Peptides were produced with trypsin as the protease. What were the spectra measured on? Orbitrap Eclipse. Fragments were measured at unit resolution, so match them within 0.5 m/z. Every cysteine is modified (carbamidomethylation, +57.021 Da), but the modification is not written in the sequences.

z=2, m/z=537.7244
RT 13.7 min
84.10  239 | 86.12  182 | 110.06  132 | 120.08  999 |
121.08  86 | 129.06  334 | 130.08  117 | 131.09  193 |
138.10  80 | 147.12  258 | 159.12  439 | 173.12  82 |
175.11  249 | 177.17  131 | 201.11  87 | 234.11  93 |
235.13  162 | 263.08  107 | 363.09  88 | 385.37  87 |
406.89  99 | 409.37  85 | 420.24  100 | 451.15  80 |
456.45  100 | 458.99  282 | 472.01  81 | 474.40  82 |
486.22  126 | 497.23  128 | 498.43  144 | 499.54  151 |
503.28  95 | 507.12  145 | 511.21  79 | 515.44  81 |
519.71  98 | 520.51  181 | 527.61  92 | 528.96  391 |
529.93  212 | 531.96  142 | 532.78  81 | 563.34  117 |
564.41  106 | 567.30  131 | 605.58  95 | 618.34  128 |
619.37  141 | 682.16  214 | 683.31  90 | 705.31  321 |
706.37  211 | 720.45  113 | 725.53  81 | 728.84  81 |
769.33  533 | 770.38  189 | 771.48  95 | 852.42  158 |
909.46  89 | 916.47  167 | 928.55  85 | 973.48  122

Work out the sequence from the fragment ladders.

The precursor, m/z 537.7244 with charge state 2+, has neutral mass 1073.434 Da.

The y series goes from the C-terminus, and its starting value is water plus a proton (19.018):
y1 147.12: +128.10 = K/Q
y2 234.11: +86.99 = S
y3 363.09: +128.98 = E
y4 420.24: +57.15 = G
y5 567.30: +147.06 = maybe F, or M(+15.99)
y6 682.16: +114.86 = D
y7 769.33: +87.17 = S
y8 916.47: +147.14 = F
y9 973.48: +57.01 = G
Interval from the last y ion to the full peptide (MH+): 100.96 = T

From these steps alone: TGFSD<147.06>GES(K/Q).

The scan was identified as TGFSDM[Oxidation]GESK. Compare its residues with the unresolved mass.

- M[Oxidation]: calculated 147.035, observed 147.06
Its calculated mass is 1073.434 Da, and the precursor gives 1073.434.

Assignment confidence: 99%
Peaks accounted for: y1+ = 147.12; y2+ = 234.11; y3+ = 363.09; y4+ = 420.24; y5+ = 567.30; y6+ = 682.16; y7+ = 769.33; y7++ = 385.37; y8+ = 916.47; y9+ = 973.48; b2+ = 159.12; y1-H2O+ = 129.06; a2+ = 131.09; parent-H2O++ = 528.96; imm F = 120.08; y6+ isotope = 683.31; y7+ isotope = 770.38